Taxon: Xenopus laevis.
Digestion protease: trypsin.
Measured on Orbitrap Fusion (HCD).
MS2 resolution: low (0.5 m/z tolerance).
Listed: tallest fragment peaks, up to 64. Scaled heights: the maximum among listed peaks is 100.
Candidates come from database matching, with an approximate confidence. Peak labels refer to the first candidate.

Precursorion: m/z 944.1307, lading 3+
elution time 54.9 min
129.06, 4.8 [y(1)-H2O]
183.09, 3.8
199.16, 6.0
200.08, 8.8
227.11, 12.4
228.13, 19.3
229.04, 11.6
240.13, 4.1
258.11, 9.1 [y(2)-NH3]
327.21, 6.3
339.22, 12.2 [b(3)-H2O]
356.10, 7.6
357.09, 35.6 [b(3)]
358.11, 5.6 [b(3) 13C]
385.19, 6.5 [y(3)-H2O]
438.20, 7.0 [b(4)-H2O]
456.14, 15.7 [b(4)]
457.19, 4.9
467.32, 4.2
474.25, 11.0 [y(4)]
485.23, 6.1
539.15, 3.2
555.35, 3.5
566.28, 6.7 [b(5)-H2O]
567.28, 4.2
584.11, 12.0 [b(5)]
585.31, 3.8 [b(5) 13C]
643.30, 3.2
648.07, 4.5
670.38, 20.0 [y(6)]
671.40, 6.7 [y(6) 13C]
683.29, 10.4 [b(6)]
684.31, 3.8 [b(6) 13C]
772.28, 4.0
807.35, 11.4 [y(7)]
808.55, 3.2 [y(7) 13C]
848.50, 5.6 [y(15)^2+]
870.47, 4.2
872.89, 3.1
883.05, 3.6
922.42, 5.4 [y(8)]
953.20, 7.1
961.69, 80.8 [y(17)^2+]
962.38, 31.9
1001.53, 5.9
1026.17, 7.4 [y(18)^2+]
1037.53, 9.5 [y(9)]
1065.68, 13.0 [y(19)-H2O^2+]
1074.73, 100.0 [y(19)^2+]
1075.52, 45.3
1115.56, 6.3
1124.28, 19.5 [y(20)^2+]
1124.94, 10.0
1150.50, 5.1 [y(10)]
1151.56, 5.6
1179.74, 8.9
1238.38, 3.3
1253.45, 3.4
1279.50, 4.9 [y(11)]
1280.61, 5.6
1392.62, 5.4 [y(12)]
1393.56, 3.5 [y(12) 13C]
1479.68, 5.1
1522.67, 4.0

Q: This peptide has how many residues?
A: 25 residues.

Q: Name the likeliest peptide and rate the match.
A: VEQVQVPEPESSELEIDDHPVAQQK
Confidence: almost certain

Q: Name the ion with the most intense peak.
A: The signal at m/z 1074.73 is annotated y(19)^2+: the last 19 residues (PEPESSELEIDDHPVAQQK), charge 2+.

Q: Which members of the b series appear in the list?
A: b3, b4, b5 and b6.

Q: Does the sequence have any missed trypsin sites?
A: No site was missed.

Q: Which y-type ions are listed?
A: y4, y6, y7, y8, y9, y10, y11, y12, y15, y17, y18, y19 and y20.